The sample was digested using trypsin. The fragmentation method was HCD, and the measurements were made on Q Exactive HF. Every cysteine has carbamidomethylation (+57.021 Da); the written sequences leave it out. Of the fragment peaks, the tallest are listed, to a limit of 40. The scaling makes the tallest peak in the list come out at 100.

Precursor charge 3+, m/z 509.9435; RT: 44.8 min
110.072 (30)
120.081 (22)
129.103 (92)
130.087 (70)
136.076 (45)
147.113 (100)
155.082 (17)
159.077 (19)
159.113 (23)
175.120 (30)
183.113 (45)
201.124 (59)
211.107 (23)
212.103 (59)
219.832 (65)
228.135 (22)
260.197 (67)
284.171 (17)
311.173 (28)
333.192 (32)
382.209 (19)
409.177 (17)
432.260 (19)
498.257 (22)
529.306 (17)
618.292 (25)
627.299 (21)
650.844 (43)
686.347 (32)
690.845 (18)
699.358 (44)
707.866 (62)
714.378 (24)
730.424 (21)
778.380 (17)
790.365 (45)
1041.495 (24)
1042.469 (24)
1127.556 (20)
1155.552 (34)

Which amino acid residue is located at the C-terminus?
K (lysine).

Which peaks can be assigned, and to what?
147.113 y1 +K | 260.197 y2 +L | 529.306 y9++ | 650.844 y11++ +EN | 707.866 y12++ +N | 228.135 b2 +LN | 1155.552 b10 | 129.103 y1-H2O | 130.087 y1-NH3 | 699.358 y12-NH3++ | 211.107 b2-NH3

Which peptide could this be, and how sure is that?
LNENLDRENGILK - 0.99

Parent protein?
Small ribosomal subunit protein uS5m (mRpS5, Q8SYP9), residues 115 to 127.